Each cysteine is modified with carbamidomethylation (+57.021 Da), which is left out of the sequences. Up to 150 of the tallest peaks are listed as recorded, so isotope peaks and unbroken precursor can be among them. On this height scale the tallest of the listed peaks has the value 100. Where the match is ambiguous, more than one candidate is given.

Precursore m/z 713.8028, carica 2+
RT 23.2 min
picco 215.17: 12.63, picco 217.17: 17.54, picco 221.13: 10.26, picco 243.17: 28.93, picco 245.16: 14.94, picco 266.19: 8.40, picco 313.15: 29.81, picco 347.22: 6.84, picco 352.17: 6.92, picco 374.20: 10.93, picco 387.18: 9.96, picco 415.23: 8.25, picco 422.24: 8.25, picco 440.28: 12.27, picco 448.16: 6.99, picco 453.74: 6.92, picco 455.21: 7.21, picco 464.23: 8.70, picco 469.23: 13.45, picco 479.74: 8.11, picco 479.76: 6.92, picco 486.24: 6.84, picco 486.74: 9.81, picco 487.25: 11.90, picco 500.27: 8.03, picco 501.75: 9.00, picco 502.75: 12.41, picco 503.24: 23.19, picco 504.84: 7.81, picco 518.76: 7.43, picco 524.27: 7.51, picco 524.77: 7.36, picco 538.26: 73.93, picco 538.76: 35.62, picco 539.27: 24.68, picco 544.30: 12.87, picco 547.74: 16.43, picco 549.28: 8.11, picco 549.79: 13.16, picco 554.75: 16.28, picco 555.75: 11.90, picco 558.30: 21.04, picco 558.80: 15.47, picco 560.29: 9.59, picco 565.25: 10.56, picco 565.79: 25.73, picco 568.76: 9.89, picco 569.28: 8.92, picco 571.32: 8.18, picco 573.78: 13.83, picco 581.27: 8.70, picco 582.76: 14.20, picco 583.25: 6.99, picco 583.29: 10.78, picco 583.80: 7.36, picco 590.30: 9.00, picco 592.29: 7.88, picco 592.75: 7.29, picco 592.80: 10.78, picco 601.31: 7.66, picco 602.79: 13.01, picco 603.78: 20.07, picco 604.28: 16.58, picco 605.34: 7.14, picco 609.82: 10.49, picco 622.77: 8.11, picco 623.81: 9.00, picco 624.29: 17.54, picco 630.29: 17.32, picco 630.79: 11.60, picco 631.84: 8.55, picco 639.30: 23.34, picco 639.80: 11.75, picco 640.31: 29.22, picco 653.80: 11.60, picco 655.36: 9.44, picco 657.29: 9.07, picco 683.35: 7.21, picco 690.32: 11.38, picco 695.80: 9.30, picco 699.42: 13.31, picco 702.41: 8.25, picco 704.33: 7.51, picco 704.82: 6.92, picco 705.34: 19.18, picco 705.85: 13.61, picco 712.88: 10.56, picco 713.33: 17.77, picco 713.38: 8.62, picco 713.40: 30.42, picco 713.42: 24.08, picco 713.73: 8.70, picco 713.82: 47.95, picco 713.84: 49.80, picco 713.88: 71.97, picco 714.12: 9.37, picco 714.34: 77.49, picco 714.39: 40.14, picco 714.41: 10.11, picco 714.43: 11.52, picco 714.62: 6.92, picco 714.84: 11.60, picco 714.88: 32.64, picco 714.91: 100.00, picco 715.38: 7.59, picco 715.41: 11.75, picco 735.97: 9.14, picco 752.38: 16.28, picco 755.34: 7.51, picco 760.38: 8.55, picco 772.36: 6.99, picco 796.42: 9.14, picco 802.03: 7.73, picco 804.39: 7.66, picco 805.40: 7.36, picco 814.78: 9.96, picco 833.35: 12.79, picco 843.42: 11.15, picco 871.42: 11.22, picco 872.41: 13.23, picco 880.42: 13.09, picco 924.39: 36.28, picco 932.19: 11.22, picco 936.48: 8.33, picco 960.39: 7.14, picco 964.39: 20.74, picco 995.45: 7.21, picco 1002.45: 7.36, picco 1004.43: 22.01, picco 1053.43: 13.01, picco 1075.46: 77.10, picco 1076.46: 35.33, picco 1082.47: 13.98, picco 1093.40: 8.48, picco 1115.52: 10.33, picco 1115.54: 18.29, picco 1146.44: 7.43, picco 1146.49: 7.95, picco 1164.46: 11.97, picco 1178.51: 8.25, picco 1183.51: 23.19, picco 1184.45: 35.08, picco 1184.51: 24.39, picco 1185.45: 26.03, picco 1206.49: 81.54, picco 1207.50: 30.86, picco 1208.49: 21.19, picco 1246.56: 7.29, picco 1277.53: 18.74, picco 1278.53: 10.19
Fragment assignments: 215.17 (a2) | 221.13 (y2) | 243.17 (b2) | 352.17 (y3) | 374.20 (b3) | 503.24 (b4) | 538.26 (y5) | 604.28 (b5) | 605.34 (b5 13C) | 704.82 (p-H2O++) | 760.38 (b6) | 871.42 (b7-H2O) | 872.41 (b7-NH3) | 924.39 (y8) | 1004.43 (b8) | 1053.43 (y9) | 1075.46 (b9) | 1076.46 (b9 13C) | 1184.45 (y10) | 1206.49 (b10) | 1207.50 (b10 13C) | 1277.53 (b11) | 1278.53 (b11 13C)
Best hit: IEMETREDAMAM (prob. 99%)
Modifications: none
Monoisotopic mass: 1425.5938 Da
Intensity explained: 24%
Protein: Matrin-3 (MATR3, P43243)
Protein's organism: Homo sapiens
Cleavage: one end was not made by the enzyme
Order taken from the database: I1-E2

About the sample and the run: Derived from Homo sapiens. Experimental condition: material: neural retina; clinical group: healthy (no visual impairment). The proteins were cleaved with chymotrypsin. The measurements were made on timsTOF Pro 2. Fragment tolerance: 0.5 m/z.